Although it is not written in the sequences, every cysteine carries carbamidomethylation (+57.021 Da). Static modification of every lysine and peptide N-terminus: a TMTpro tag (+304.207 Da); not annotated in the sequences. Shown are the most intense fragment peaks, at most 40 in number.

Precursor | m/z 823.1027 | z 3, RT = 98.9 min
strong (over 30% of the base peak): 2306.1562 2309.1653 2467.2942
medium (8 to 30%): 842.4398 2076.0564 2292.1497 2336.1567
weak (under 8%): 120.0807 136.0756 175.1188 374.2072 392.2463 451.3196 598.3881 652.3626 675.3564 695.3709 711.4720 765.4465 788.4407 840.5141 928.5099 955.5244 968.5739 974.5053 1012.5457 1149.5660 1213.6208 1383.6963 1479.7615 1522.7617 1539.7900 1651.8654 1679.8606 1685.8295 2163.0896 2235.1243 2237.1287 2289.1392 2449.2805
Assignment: SPYLYPLYGLGELPQGFAR and a sodium ion in place of a proton (+21.982 Da), position not fixed by the fragments (about even)
Measured neutral mass: 2466.286 Da
Ion assignments: {"175.12": "y1", "675.36": "y6", "788.44": "y7", "1539.79": "y14", "2076.06": "y18", "392.25": "b1", "652.36": "b3", "765.45": "b4", "928.51": "b5", "1679.86": "b12", "1149.57": "y11-NH3", "1522.76": "y14-NH3", "1685.83": "y15-NH3", "1651.87": "a12", "2467.29": "parent", "120.08": "immonium F", "136.08": "immonium Y"}

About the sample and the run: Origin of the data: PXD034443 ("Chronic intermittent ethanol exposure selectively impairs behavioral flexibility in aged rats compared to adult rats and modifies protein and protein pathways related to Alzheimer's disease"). The sample material stems from Rattus norvegicus. Conditions of this sample: material: hippocampus; time: aged (70 weeks old at start); tmt mix: ethanol gavage and water gavage rats; fraction: 16. The protease used was trypsin. Note that the instrument was Q Exactive HF.